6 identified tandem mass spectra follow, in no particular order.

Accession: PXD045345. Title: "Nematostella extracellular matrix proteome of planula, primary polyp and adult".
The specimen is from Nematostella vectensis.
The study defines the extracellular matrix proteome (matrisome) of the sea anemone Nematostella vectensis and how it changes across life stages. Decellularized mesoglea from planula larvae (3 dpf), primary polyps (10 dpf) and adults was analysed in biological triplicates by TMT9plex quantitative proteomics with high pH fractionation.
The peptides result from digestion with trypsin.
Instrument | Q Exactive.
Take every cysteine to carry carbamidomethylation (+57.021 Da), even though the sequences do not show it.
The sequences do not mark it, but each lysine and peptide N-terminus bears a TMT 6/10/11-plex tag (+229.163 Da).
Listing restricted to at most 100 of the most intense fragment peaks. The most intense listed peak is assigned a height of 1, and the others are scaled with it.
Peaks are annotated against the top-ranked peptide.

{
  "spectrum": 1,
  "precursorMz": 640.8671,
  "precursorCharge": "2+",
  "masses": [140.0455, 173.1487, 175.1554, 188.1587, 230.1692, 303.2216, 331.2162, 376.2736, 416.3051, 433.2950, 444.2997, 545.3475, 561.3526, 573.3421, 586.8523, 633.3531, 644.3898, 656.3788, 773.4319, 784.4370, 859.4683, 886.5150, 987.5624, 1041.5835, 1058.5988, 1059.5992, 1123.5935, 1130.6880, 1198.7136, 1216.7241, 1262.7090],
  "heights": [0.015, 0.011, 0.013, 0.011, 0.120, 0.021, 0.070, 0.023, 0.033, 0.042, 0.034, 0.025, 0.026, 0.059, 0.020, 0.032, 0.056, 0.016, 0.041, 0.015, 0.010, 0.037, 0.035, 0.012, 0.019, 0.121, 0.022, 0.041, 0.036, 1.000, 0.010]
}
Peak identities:
230.17	cleaved tag
303.22	a_1+
331.22	b_1+
376.27	y_1+
416.31	a_2+
433.30	y_2+
444.30	b_2+
545.35	a_3+
561.35	y_3+
573.34	b_3+
644.39	y_4-CH4SO+
656.38	b_4-CH4SO+
773.43	y_5-CH4SO+
784.44	b_5-CH4SO+
886.52	y_6-CH4SO+
Plausible peptides:
- TIEM[Oxidation]QGK | 99%
Theoretical neutral mass: 1279.7212 Da
Bond coverage: 6 of 6

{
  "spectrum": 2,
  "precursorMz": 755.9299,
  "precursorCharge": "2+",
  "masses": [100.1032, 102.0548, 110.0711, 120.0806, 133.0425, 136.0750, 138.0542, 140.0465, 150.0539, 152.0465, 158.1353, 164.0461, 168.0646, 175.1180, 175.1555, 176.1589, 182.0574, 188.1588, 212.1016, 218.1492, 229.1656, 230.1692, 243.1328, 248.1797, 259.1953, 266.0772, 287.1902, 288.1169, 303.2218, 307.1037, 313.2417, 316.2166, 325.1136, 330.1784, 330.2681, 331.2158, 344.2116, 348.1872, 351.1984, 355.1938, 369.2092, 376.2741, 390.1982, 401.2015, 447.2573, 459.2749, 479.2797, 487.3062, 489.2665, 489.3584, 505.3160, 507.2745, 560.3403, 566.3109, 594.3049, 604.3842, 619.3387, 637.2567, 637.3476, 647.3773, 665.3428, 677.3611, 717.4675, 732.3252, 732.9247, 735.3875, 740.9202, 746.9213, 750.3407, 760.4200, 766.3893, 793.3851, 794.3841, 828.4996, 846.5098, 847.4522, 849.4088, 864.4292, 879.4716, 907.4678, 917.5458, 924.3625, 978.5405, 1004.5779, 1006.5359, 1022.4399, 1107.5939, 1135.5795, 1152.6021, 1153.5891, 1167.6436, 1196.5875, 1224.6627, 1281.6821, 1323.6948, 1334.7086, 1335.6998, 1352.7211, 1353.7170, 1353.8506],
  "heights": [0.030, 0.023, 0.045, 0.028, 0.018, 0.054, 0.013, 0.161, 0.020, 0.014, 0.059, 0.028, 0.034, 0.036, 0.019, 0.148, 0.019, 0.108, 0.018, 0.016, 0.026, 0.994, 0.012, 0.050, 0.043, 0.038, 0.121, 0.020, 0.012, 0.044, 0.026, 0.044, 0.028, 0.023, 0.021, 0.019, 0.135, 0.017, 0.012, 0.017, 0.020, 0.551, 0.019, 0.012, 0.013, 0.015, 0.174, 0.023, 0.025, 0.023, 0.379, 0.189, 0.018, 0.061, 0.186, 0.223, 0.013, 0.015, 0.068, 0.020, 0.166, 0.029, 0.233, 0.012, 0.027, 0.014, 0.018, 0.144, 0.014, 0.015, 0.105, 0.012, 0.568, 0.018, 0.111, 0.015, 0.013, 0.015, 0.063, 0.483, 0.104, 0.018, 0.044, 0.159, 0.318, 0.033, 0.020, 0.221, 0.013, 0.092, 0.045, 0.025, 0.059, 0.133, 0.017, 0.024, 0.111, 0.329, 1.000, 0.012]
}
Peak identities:
102.05	imm(E)
136.08	imm(Y)
230.17	cleaved tag
243.13	int. EL
259.20	a_1+
287.19	b_1+
288.12	int. SAE
316.22	a_2+
344.21	b_2+
376.27	y_1+
401.20	int. SAEL
459.27	y_6++
479.28	a_3+
487.31	y_2-H2O+
489.27	b_3-H2O+
505.32	y_2+
507.27	b_3+
566.31	a_4+
594.30	b_4+
604.38	y_3+
637.35	a_5+
665.34	b_5+
717.47	y_4+
746.92	prec-H2O++
766.39	a_6+
794.38	b_6+
828.50	y_5-H2O+
846.51	y_5+
879.47	a_7+
907.47	b_7+
917.55	y_6+
978.54	a_8+
1004.58	y_7+
1006.54	b_8+
1135.58	b_9+
1167.64	y_8+
1224.66	y_9+
Plausible peptides:
- GGYSAELVEK | 99%
Theoretical neutral mass: 1509.8445 Da
Bond coverage: 9 of 9

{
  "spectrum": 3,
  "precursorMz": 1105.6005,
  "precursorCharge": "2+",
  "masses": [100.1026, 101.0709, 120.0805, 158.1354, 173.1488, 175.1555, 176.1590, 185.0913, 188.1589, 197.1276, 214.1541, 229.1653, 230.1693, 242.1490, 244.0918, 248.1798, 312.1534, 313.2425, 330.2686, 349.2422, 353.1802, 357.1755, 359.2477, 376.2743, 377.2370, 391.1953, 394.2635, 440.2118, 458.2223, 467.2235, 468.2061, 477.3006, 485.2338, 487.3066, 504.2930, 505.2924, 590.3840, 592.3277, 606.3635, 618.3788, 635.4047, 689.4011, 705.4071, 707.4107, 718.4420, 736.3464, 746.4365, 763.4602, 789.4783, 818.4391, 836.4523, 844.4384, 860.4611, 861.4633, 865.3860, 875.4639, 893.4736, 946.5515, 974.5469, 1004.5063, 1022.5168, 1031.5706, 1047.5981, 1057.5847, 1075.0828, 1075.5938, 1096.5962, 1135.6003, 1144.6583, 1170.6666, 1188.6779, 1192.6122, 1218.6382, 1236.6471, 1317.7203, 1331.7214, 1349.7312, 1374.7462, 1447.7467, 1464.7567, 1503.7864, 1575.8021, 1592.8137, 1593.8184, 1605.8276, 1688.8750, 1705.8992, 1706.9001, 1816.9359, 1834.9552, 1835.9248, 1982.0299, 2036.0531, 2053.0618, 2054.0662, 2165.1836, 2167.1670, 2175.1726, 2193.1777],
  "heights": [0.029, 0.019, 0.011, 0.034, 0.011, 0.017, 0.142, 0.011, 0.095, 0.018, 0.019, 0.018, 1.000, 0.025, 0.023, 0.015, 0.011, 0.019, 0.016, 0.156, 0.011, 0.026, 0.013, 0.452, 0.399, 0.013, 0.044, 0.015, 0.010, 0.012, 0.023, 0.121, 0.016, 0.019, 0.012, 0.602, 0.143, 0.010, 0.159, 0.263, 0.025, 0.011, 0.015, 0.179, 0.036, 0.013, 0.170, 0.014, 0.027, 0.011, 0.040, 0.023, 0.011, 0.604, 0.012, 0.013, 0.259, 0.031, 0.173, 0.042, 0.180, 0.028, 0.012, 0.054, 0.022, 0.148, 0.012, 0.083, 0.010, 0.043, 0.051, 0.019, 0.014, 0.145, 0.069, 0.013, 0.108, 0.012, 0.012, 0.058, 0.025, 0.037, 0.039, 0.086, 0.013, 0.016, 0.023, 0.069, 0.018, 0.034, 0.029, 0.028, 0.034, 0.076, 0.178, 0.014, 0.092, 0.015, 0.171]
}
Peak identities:
101.07	imm(Q)
120.08	imm(F)
214.15	int. QI-CO
230.17	cleaved tag
242.15	int. QI
244.09	int. QD
349.24	a_1+
357.18	int. IQD
359.25	y_1-NH3+
376.27	y_1+
377.24	b_1+
458.22	int. QDIT
477.30	a_2+
485.23	int. QIQD
487.31	y_2-H2O+
505.29	b_2+
590.38	a_3+
606.36	y_3+
618.38	b_3+
689.40	y_4-H2O+
707.41	y_4+
718.44	a_4+
746.44	b_4+
818.44	y_5-H2O+
836.45	y_5+
844.44	b_5-NH3+
861.46	b_5+
875.46	y_6-H2O+
893.47	y_6+
946.55	a_6+
974.55	b_6+
1004.51	y_7-H2O+
1022.52	y_7+
1047.60	a_7+
1057.58	b_7-H2O+
1075.59	b_7+
1096.60	prec-H2O++
1135.60	y_8+
1170.67	b_8-H2O+
1188.68	b_8+
1218.64	y_9-H2O+
1236.65	y_9+
1317.72	b_9+
1331.72	y_10-H2O+
1349.73	y_10+
1374.75	b_10+
1464.76	y_11+
1503.79	b_11+
1575.80	y_12-NH3+
1592.81	y_12+
Plausible peptides:
- FQIQDITIEGETTEK | 99%
Theoretical neutral mass: 2209.1884 Da
Bond coverage: 13 of 14

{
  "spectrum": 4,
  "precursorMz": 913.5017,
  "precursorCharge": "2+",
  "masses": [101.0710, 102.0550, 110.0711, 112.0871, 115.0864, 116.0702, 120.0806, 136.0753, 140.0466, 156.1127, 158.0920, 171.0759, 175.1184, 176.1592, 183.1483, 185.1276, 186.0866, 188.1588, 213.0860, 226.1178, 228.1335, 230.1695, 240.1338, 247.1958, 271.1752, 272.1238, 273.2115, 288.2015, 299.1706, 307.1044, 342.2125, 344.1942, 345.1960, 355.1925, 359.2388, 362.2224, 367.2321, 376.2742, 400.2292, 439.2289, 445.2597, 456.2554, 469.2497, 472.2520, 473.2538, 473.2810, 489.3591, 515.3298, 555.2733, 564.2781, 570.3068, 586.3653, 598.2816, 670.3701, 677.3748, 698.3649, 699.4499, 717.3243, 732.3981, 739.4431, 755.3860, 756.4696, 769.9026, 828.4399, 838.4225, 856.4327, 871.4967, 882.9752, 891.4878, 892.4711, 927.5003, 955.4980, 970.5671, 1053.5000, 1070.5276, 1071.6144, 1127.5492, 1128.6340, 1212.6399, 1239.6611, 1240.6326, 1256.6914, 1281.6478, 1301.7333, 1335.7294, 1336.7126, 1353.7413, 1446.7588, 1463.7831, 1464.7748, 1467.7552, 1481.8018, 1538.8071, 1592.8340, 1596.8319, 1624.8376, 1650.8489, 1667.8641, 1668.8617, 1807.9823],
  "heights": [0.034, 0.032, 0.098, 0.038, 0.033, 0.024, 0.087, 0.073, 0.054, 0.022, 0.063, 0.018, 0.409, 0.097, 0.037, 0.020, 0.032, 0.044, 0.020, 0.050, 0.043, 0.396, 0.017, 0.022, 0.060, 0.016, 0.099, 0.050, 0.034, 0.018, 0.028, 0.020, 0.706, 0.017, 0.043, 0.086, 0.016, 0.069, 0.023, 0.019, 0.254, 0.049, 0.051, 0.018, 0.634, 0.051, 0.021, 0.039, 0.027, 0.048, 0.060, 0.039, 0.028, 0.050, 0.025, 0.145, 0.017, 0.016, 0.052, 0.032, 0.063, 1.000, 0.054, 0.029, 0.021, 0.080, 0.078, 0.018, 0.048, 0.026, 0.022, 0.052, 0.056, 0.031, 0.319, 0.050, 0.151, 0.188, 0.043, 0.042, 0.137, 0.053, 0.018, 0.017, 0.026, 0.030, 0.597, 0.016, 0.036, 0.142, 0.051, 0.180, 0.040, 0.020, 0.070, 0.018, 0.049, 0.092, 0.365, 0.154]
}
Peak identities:
101.07	imm(Q)
112.09	imm(R-NH3)
158.09	y_1-NH3+
175.12	y_1+
185.13	int. AL
186.09	int. QG
226.12	int. QP
228.13	int. LN
230.17	cleaved tag
271.18	y_2-NH3+
272.12	int. VDG
288.20	y_2+
299.17	int. LNA
342.21	y_3-NH3+
345.20	b_1+
359.24	y_3+
445.26	a_2+
456.26	y_4-NH3+
473.25	b_2+
473.28	y_4+
570.31	b_3+
586.37	y_5+
598.28	int. PQGTVD
670.37	a_4+
677.37	y_13++
698.36	b_4+
699.45	y_6+
732.40	y_14-H2O++
739.44	y_7-NH3+
755.39	b_5+
756.47	y_7+
828.44	a_6+
838.42	b_6-H2O+
856.43	b_6+
871.50	y_8+
927.50	a_7+
955.50	b_7+
970.57	y_9+
1053.50	b_8-NH3+
1070.53	b_8+
1071.61	y_10+
1127.55	b_9+
1128.63	y_11+
1212.64	a_10+
1239.66	y_12-NH3+
1240.63	b_10+
1256.69	y_12+
1463.78	y_14-H2O+
1464.77	y_14-NH3+
1467.76	b_12+
1481.80	y_14+
1538.81	b_13+
Plausible peptides:
- DQPQGTVDGLLNALR | 99%
Theoretical neutral mass: 1824.9897 Da
Bond coverage: 14 of 14

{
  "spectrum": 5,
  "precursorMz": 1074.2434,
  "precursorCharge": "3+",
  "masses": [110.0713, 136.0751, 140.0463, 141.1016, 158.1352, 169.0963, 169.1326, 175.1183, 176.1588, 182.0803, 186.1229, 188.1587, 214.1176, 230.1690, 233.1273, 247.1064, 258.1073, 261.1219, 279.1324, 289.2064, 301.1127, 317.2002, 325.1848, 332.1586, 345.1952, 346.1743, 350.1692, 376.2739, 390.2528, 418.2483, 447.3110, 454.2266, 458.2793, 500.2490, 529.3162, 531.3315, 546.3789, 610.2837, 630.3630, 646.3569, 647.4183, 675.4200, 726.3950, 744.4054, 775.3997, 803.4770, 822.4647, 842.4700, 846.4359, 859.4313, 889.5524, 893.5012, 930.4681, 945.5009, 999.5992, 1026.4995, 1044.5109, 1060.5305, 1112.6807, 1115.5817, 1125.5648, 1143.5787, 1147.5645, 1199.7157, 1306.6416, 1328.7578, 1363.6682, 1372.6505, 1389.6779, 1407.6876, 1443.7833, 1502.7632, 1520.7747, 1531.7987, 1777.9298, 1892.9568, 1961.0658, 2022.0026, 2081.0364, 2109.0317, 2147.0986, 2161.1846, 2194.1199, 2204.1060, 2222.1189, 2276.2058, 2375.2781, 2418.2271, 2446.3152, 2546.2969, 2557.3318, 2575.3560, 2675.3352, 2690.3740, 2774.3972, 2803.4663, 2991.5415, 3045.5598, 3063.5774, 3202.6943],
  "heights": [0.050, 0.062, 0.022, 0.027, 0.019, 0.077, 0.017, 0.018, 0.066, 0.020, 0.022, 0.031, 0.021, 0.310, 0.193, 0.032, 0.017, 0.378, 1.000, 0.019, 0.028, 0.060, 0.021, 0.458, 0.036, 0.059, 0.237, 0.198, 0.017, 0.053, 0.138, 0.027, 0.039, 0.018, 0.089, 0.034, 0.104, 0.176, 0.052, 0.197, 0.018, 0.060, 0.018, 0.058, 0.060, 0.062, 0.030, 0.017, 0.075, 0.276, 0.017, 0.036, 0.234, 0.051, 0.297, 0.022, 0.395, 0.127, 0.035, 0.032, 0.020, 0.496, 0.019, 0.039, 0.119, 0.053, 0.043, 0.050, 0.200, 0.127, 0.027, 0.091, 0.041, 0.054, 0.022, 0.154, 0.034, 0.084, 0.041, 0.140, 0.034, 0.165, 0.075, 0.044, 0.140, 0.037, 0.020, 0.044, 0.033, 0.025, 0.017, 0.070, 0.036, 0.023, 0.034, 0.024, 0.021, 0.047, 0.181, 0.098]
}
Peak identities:
230.17	cleaved tag
289.21	a_1+
317.20	b_1+
325.18	int. PVQ
376.27	y_1+
390.25	a_2+
418.25	b_2+
447.31	y_2+
454.23	int. PVQE
531.33	b_3+
546.38	y_3+
646.36	b_4+
675.42	y_4+
775.40	b_5+
803.48	y_5+
846.44	b_6+
945.50	b_7+
999.60	y_7+
1060.53	b_8+
1112.68	y_8+
1147.56	b_9+
1199.72	y_9+
1328.76	y_10+
1443.78	y_11+
1777.93	b_12+
1892.96	b_13+
1961.07	y_13+
2022.00	b_14+
2081.04	a_15+
2109.03	b_15+
2161.18	y_15+
2194.12	a_16+
2204.11	b_16-H2O+
2222.12	b_16+
2276.21	y_16+
2375.28	y_17+
2418.23	b_18+
2446.32	y_18+
2546.30	b_19+
2557.33	y_19-H2O+
2575.36	y_19+
2675.34	b_20+
2690.37	y_20+
2774.40	b_21+
2803.47	y_21+
Plausible peptides:
- STLDEAVDSLCKDESLPVQEVAK | 99%
Theoretical neutral mass: 3219.7153 Da
Bond coverage: 20 of 22

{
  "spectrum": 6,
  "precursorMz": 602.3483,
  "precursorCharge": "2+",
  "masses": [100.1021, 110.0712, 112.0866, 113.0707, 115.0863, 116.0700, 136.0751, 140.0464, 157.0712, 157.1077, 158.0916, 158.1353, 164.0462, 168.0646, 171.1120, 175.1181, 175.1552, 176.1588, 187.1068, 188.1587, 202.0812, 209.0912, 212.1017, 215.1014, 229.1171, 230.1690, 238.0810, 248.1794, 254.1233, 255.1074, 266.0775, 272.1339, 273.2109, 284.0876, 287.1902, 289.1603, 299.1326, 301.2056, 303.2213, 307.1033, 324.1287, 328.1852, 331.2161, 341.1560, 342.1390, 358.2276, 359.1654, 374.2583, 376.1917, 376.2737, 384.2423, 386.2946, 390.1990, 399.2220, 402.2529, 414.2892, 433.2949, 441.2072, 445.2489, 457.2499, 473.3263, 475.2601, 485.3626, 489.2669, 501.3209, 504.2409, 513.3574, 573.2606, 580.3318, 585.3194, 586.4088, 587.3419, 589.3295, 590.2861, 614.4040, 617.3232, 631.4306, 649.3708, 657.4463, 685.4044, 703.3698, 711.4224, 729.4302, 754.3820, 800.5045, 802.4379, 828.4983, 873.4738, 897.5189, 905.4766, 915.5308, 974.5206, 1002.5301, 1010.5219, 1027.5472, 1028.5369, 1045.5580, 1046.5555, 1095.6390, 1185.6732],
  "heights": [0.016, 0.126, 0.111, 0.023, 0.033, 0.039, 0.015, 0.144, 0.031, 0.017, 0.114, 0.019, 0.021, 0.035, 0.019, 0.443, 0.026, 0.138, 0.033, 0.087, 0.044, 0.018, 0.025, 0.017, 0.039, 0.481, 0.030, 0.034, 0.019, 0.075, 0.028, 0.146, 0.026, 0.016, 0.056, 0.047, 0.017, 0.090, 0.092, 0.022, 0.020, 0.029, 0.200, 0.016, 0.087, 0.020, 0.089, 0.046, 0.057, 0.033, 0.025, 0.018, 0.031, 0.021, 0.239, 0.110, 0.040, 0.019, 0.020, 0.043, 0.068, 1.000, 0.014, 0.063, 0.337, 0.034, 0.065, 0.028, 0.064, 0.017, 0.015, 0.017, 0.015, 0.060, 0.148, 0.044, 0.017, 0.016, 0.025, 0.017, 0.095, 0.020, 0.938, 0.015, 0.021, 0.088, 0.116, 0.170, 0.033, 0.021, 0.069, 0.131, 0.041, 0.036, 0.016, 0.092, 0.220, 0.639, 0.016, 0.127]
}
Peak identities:
112.09	imm(R-NH3)
157.11	y_1-H2O+
158.09	y_1-NH3+
171.11	int. AV
175.12	y_1+
187.11	int. VS
202.08	int. SN
215.10	int. DV
229.12	int. LD
230.17	cleaved tag
272.13	y_2-NH3+
289.16	y_2+
303.22	a_1+
328.19	int. VLD
331.22	b_1+
359.17	y_3-NH3+
374.26	a_2+
376.19	y_3+
384.24	b_2-H2O+
399.22	int. AVLD
402.25	b_2+
457.25	y_4-H2O+
473.33	a_3+
475.26	y_4+
501.32	b_3+
573.26	y_5-NH3+
586.41	a_4+
590.29	y_5+
614.40	b_4+
703.37	y_6+
711.42	b_5-H2O+
729.43	b_5+
800.50	a_6+
802.44	y_7+
828.50	b_6+
873.47	y_8+
897.52	b_7-H2O+
915.53	b_7+
Plausible peptides:
- TAVLDVSNR | 99%
Theoretical neutral mass: 1202.6822 Da
Bond coverage: 8 of 8